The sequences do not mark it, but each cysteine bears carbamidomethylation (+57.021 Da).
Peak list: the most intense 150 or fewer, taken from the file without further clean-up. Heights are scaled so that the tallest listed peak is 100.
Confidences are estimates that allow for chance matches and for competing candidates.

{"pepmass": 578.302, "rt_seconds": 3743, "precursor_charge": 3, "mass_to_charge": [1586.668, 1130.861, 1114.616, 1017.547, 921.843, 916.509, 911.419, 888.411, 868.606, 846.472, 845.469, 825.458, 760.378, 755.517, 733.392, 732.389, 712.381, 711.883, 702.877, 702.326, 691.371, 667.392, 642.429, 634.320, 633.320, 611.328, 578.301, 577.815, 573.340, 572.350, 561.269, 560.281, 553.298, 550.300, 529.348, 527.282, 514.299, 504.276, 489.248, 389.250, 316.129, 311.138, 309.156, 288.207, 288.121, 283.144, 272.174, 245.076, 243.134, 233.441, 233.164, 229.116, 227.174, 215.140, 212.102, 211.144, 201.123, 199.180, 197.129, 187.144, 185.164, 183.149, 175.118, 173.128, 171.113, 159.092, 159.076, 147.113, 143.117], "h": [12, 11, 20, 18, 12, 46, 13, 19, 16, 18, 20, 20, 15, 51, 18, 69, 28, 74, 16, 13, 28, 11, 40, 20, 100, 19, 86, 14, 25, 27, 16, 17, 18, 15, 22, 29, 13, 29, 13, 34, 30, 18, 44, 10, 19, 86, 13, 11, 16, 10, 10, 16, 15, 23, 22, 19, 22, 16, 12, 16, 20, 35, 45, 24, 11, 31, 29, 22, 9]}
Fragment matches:
y1 175.118
a2 283.144
internal-PPN 309.156
b2 311.138
y3 389.250
y4 504.276
prec^3 578.301
y5 633.320
y5 13C 634.320
y13-H2O^2 702.877
y13^2 711.883
y13^2 13C 712.381
y6 732.389
y6 13C 733.392
y7 845.469
y7 13C 846.472
y8 916.509
y9 1017.547
y10 1114.616
Call: FYPPNPTALVEDITR
Estimated confidence: almost certain, 99%
Elemental formula: C80H121N19O24
Monoisotopic mass: 1731.8832 Da
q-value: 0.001
Observed mass: 1731.884 Da

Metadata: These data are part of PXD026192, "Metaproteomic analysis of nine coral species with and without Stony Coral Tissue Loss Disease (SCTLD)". Conditions of this sample: organism: Dichocoenia stokesii; material: coral nubbin (tissue with skeleton). The digest was prepared with trypsin. Source instrument: Orbitrap Fusion Lumos.